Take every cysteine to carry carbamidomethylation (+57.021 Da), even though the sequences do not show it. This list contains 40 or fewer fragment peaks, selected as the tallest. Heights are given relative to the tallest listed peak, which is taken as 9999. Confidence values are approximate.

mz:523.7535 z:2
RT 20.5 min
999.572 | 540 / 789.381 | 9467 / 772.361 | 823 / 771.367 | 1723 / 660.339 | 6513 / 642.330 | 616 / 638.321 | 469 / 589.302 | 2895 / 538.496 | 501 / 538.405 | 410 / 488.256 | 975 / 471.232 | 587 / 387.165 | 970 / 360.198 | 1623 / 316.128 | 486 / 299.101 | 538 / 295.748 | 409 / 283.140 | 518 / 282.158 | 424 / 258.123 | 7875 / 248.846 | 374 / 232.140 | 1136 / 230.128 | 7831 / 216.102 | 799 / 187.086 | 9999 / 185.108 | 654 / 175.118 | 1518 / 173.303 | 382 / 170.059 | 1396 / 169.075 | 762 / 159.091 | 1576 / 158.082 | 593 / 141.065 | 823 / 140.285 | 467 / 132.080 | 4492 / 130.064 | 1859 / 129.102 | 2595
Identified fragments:
y1 +R: 175.118
y2 +G: 232.140
y3 +Q: 360.198
y4 +Q: 488.256
y5 +T: 589.302
y6 +A: 660.339
y7 +E: 789.381
b2 +AW: 258.123
b3 +E: 387.165
y4-NH3: 471.232
y6-H2O: 642.330
y7-H2O: 771.367
y7-NH3: 772.361
a2: 230.128
internal WE: 316.128
immonium W: 159.091
Potential peptides:
- AWEATQQGR (99%)
Modified residues: none
Precursor mass error: -1.6 ppm
Matched intensity: 62%
Bonds covered: 7 of 8
Measured neutral mass: 1045.492 Da
Order not fixed by the main ion series: A1-W2

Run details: Peptides were produced with trypsin as the protease. MS/MS on Q Exactive, fragmentation by HCD.